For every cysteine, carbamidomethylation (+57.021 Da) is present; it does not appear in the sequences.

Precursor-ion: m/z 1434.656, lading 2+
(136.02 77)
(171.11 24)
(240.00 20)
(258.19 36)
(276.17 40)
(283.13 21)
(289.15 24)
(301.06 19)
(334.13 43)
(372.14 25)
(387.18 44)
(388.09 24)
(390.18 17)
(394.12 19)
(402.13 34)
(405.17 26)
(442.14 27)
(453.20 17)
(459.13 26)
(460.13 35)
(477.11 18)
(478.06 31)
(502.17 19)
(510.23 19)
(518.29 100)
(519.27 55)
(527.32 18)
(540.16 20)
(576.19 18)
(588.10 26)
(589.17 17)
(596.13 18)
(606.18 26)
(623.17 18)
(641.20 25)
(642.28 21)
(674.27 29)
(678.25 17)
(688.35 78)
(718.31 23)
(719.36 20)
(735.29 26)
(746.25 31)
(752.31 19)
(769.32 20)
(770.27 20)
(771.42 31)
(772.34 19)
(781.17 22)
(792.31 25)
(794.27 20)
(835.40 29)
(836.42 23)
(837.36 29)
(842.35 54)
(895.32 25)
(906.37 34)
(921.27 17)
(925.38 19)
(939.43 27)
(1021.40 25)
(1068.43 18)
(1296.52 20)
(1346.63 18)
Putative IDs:
1) VAYFGTGDQIGYADNFQDAM[+15.9949]GILEEK [90%]
Mods: oxidation on M20 | Chemical formula: C127H186N30O44S | Monoisotopic mass: 2867.2960 Da | Explained intensity: 35% | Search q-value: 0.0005 | Source protein: Flavodoxin (fld, O52659) | Organism: Trichodesmium erythraeum | Observed mass: 2867.297 Da
Explained peaks:
mz,ion
518.29,y4
688.35,y6
136.02,imm. Y
387.18,y3-H2O
334.13,b3
276.17,y2
906.37,y8
835.40,y7
939.43,b9
405.17,y3
1021.40,y9
171.11,b2
1296.52,y11
510.23,a5
678.25,b7-H2O
453.20,a4

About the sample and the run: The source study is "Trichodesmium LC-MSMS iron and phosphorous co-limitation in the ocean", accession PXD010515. The sample under study is from Trichodesmium erythraeum IMS101. The sample: strain: IMS101. Digestion enzyme: trypsin. Spectra were acquired on Orbitrap Fusion. Fragment masses are of low resolution, good to about 0.5 m/z.